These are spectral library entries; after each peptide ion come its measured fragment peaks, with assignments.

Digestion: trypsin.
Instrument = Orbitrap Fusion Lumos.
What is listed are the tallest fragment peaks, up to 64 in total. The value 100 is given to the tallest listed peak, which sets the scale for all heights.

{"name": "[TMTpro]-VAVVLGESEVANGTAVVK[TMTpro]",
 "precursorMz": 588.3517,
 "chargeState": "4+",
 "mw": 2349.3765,
 "mz_values": [187.071,199.071,217.081,226.816,226.833,230.077,230.170,244.092,247.103,255.109,280.690,294.687,303.692,314.097,331.124,337.232,351.708,358.135,360.714,392.246,393.774,404.283,409.222,409.718,417.734,418.227,422.286,451.320,475.320,505.330,538.797,546.393,550.388,574.388,585.836,606.377,645.461,649.457,672.455,673.456,692.422,702.413,720.421,720.494,750.374,765.430,786.540,817.437,818.426,821.543,835.447,843.562,852.478,878.560,935.508,945.491,946.486,963.505,972.606,992.602,1030.582,1063.642,1076.591,1188.679],
 "intensity_values": [5.5,5.4,4.6,12.3,4.1,18.0,3.9,13.3,5.3,4.1,4.8,14.9,14.4,8.5,19.7,6.5,18.1,9.8,7.3,24.4,9.2,10.4,21.2,16.4,8.7,43.5,9.8,76.5,33.7,87.2,6.6,5.8,73.8,84.5,5.4,73.4,3.2,20.9,3.0,94.2,3.3,3.1,41.0,12.1,2.0,2.7,16.8,1.9,2.0,2.7,53.9,6.7,7.8,5.4,13.9,1.9,3.9,100.0,5.0,3.3,1.3,2.9,7.7,2.7],
 "ion": ["","","","","","","","","","","","","","","","","","","","","","b(1)","","","","","","y(1)","b(2)","","","a(3)","y(2)","b(3)","","","a(4)","y(3)","","b(4)","","","","y(4)","","","b(5)","","","y(5)","","b(6)","","y(6)","","","","","b(7)","y(7)","","y(8)","","b(9)"]}
Match confidence: firm

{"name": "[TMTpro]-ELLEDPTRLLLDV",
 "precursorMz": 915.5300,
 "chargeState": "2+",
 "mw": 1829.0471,
 "mz_values": [115.087,226.118,226.818,226.833,230.169,325.186,338.182,376.252,406.261,422.752,434.257,472.287,486.277,489.336,535.811,547.339,560.371,601.297,629.848,631.410,660.424,672.393,686.896,729.442,742.938,743.435,746.436,785.978,789.466,799.979,809.488,827.500,856.989,857.492,865.998,866.497,894.019,904.493,926.565,927.567,971.550,1041.590,1042.600,1072.577,1074.573,1171.648,1280.738,1284.724,1316.640,1317.644,1396.804,1397.812,1448.692,1552.839,1556.852,1559.855,1570.846,1574.847,1598.875,1652.900,1668.921,1669.919,1673.926,1675.935],
 "intensity_values": [4.2,17.5,23.3,6.0,5.5,8.1,11.8,5.4,4.6,4.5,25.9,50.3,13.7,4.7,8.9,15.5,12.5,3.8,4.5,8.1,11.1,3.4,3.8,4.4,6.3,10.0,65.7,3.9,9.8,7.3,16.9,12.8,7.6,34.0,9.3,42.1,4.1,57.7,75.7,100.0,8.4,4.8,5.5,13.0,6.7,5.1,3.6,6.5,3.4,4.6,4.1,10.8,6.0,10.8,4.9,4.3,4.5,5.0,5.5,6.6,5.4,46.4,26.8,23.6],
 "ion": ["","","","","","","","","a(1)","","b(1)","","","","","b(2)","","","b(8)(2+)","","b(3)","","","","b(10)(2+)","b(10)(2+) M+1","","","b(4)","","","","b(12)(2+)","","","","","b(5)","y(8)","","","y(9)","y(9) M+1","","","","","","","","y(12)","","","","","","","","","","","","",""]}
Match confidence: firm

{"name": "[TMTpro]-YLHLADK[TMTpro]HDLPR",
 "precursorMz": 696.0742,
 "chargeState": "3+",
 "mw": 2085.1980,
 "mz_values": [110.071,175.119,226.813,226.830,230.170,233.181,251.150,255.145,272.171,305.214,359.713,385.255,440.282,451.321,468.278,500.282,535.326,567.990,568.324,581.362,606.019,637.340,676.396,685.397,690.414,690.730,718.420,725.439,753.430,793.970,809.973,810.469,831.504,851.483,874.436,891.493,892.006,908.508,955.028,963.039,963.539,965.544,966.548,1017.569,1069.646,1121.607,1184.670,1255.710,1345.716,1351.740,1368.791,1505.848,1540.826,1541.817,1545.827,1546.836,1547.835,1693.903,1763.928,1764.937,1771.942,1772.940,1775.963,1805.973],
 "intensity_values": [10.0,13.5,12.3,12.2,9.8,6.1,4.5,5.6,26.8,14.2,9.9,89.1,8.7,6.4,34.0,10.2,30.1,10.4,14.8,27.8,6.1,8.9,6.6,9.2,6.5,6.2,19.9,3.9,18.4,4.6,8.3,12.0,7.0,23.4,6.2,5.3,7.9,12.1,12.0,36.6,100.0,32.3,69.1,17.4,13.5,4.0,6.5,12.6,4.8,4.4,8.8,6.7,5.0,10.8,4.4,5.7,8.1,4.6,18.8,23.8,7.7,12.3,13.4,3.8],
 "ion": ["imm H","y(1)","","","","","LH internal","y(2)-NH3","y(2)","cleaved tag","b(3)(2+)","y(3)","a(1)","","b(1)","y(4)","y(6)(2+)","","","b(2)","","y(5)","","DK[TMTpro]H internal","","","b(3)","b(7)(2+)","y(10)(2+)","b(8)(2+)","y(11)(2+)","y(11)(2+) M+1","b(4)","b(9)(2+)","","","","","","","","","","b(6)","y(6)","","y(7)","y(8)","","","y(9)","y(10)","","","","","","","","","","","",""]}
Match confidence: firm

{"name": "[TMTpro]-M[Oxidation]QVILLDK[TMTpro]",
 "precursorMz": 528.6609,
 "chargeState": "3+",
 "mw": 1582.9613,
 "mz_values": [199.180,207.409,226.628,226.822,227.180,230.170,233.179,235.142,252.585,258.659,290.658,305.214,306.210,317.681,326.194,340.192,370.158,439.721,451.319,452.250,469.275,470.803,488.313,516.312,566.347,572.429,580.307,615.383,617.436,626.354,651.386,672.458,679.370,679.442,725.382,728.457,745.457,792.446,793.459,841.547,878.739,905.538,1089.900,1172.932],
 "intensity_values": [13.5,5.8,7.9,100.0,8.0,6.7,7.4,16.6,6.2,6.3,16.2,21.7,7.0,31.7,43.6,38.8,5.5,5.3,64.2,39.8,6.2,6.3,6.3,14.5,78.9,6.9,81.1,16.5,6.7,8.8,10.5,7.9,73.3,35.7,12.0,12.0,8.8,29.9,6.9,6.8,7.1,7.4,7.1,6.4],
 "ion": ["","","","","","","","","","","","cleaved tag","","","","","","","y(1)","b(1)","","","","b(2)-CH4SO","y(2)","","b(2)","","","","a(3)","","b(3)","y(3)","","b(4)-CH4SO","","b(4)","","b(5)-CH4SO","","b(5)","",""]}
Match confidence: firm

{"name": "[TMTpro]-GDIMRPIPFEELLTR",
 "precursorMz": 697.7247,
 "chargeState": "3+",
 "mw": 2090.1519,
 "mz_values": [175.119,202.081,225.042,226.824,239.094,239.188,259.104,295.103,299.061,305.213,313.115,363.278,389.629,425.255,439.249,444.263,451.319,477.264,481.776,486.614,502.334,510.626,517.255,522.621,566.834,590.346,614.262,628.376,714.403,714.904,730.895,745.405,795.419,807.953,808.445,861.452,872.432,956.997,960.005,962.539,965.516,966.014,968.529,969.026,969.511,1004.537,1045.583,1063.592,1181.616,1214.669,1684.169],
 "intensity_values": [10.4,7.4,10.5,100.0,18.6,4.9,9.4,8.2,12.4,5.4,5.5,5.7,4.8,5.0,8.3,5.9,20.4,5.9,6.1,6.4,5.3,7.3,5.2,7.7,6.6,6.2,4.9,6.2,11.5,12.3,5.8,7.7,7.8,15.2,7.9,4.7,6.7,6.1,7.0,6.5,19.8,32.6,7.7,10.2,8.5,8.5,10.9,6.8,5.2,13.8,5.2],
 "ion": ["y(1)","","","","","","","","","cleaved tag","","","","","b(5)(2+)","","","b(2)","","","y(4)","","","","","b(3)","","","","","b(10)(2+)","","b(11)(2+)","y(13)(2+)","","","","","","","","","","","","y(8)","","","","y(10)",""]}
Match confidence: firm